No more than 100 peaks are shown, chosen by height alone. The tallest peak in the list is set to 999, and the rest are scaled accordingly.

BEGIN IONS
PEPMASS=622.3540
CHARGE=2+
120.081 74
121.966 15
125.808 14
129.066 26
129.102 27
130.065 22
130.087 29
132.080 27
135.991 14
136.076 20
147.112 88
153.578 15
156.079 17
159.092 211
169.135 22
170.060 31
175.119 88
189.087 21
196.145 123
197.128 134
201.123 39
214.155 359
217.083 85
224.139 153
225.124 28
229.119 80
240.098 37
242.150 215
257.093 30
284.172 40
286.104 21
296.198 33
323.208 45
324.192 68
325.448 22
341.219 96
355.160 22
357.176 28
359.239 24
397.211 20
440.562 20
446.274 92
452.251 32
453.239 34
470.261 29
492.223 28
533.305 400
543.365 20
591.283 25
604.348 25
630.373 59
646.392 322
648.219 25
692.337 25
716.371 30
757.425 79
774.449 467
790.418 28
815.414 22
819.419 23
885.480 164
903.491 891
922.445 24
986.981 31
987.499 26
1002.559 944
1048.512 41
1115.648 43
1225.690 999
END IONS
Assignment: QLVEQLSSALR (99%)
Mods: none
Formula: C53H94N16O18
Error: +0.2 ppm
Explained intensity: 64%
From protein: Proteasome activator complex subunit 4B-like (LOC113498779, A0A7E5W289)
Position in protein: 1711-1721
Taxon: Trichoplusia ni
Residues the ladder does not order: A9-L10
Fragment annotation: 175.119 = y1 | 359.239 = y3 | 446.274 = y4 | 533.305 = y5 | 646.392 = y6 | 774.449 = y7 | 903.491 = y8 | 452.251 = y8++ | 1002.559 = y9 | 1115.648 = y10 | 242.150 = b2 | 341.219 = b3 | 470.261 = b4 | 885.480 = b8 | 757.425 = y7-NH3 | 224.139 = b2-H2O | 225.124 = b2-NH3 | 323.208 = b3-H2O | 324.192 = b3-NH3 | 453.239 = b4-NH3 | 214.155 = a2 | 201.123 = LS internal | 229.119 = VE internal | 357.176 = VEQ internal

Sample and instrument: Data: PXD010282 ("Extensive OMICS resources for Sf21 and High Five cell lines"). Species in the dataset: Spodoptera frugiperda and Trichoplusia ni. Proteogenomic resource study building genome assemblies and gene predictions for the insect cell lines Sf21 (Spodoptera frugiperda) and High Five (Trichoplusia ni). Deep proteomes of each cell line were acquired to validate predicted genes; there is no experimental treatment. The sample: strain: High Five; material: cells; extract: tryptic peptides, high pH reversed-phase prefractionated; method: MaxQuant Andromeda peak list, HCD FTMS. Proteolysis: trypsin. Note that fragments of known charge are reported as if singly charged.